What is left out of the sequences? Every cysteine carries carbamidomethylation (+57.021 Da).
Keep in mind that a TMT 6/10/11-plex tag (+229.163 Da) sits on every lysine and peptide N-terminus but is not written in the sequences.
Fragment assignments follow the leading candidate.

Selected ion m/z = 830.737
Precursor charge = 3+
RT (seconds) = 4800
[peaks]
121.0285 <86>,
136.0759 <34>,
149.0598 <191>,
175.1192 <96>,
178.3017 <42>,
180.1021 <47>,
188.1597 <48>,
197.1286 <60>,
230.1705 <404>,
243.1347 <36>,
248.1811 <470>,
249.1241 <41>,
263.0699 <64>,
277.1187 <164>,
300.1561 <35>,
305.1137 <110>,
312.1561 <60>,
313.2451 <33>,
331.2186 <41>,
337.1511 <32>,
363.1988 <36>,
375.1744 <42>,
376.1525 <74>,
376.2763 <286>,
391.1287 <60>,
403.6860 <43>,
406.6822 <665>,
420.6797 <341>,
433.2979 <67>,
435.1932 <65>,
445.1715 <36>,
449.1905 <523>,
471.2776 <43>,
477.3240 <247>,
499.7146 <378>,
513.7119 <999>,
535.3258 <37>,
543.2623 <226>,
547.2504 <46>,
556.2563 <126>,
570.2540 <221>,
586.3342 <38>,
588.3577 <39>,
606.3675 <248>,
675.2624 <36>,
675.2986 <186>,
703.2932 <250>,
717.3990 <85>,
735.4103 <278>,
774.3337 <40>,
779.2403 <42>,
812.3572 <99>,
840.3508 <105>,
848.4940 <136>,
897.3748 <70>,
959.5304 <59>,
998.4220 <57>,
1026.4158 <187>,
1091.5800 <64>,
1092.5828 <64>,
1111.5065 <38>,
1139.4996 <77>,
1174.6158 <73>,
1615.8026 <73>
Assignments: 376.28 is y1, 477.32 is y2, 606.37 is y3, 735.41 is y4, 848.49 is y5, 1091.58 is y7, 543.26 is b3, 703.29 is b4, 840.35 is b5, 420.68 is b5²⁺, 897.37 is b6, 449.19 is b6²⁺, 1026.42 is b7, 513.71 is b7²⁺, 1139.50 is b8, 570.25 is b8²⁺, 588.36 is y3-H2O, 717.40 is y4-H2O, 959.53 is y6-NH3, 1174.62 is y8-CH4SO, 675.30 is a4, 812.36 is a5, 998.42 is a7, 1111.51 is a8, 243.13 is internal EI, 263.07 is internal M[Oxidation]D, 300.16 is internal GEI, 376.15 is internal IM[Oxidation]D, 391.13 is internal M[Oxidation]DQ, 230.17 is tag ion, 1092.58 is y7 M+1
Best candidate: Q[Ammonia-loss]SDCHGEIIM[Oxidation]DQLEETK
ID confidence: 70%

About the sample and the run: This one is from Mus musculus. Sample conditions: material: spinal cord, Triton X-100 insoluble fraction; extract: 0.5% Triton X-100 insoluble fraction. The protein sample was treated with trypsin for digestion. Instrument = Orbitrap Fusion Lumos.